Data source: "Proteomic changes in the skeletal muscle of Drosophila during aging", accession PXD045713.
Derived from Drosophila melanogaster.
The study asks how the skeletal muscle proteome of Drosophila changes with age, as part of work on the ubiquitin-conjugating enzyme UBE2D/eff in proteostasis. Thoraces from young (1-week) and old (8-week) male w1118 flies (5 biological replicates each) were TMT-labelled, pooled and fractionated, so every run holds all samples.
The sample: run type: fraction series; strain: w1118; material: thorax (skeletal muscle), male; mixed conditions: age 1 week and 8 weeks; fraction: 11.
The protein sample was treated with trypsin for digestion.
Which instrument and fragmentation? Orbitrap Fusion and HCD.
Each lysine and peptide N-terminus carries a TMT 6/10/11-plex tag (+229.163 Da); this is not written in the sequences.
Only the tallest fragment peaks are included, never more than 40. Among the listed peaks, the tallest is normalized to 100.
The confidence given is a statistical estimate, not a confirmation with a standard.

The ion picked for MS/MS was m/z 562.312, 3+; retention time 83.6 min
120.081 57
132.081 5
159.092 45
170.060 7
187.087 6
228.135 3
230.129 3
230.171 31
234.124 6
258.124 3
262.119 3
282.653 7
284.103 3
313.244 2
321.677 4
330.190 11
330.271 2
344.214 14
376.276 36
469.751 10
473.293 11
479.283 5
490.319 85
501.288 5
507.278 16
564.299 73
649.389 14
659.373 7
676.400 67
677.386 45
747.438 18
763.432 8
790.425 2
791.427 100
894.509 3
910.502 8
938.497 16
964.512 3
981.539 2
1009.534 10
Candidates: {"NYGINFAWNK": "near certain, 99%"}
Monoisotopic mass: 1683.9139 Da
Share of listed intensity explained: 92%
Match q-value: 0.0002
Peak labels: 120.081 -> imm. F | 159.092 -> imm. W | 228.135 -> int. IN | 230.129 -> int. AW-CO | 230.171 -> intact tag | 234.124 -> int. NF-CO | 258.124 -> int. AW | 262.119 -> int. NF | 330.190 -> y3-NH3^2+ | 344.214 -> b1 | 376.276 -> y1 | 473.293 -> y2-NH3 | 479.283 -> a2 | 490.319 -> y2 | 507.278 -> b2 | 564.299 -> b3 | 649.389 -> a4 | 659.373 -> b4-H2O | 676.400 -> y3 | 677.386 -> b4 | 747.438 -> y4 | 763.432 -> a5 | 791.427 -> b5 | 894.509 -> y5 | 910.502 -> a6 | 938.497 -> b6 | 981.539 -> a7 | 1009.534 -> b7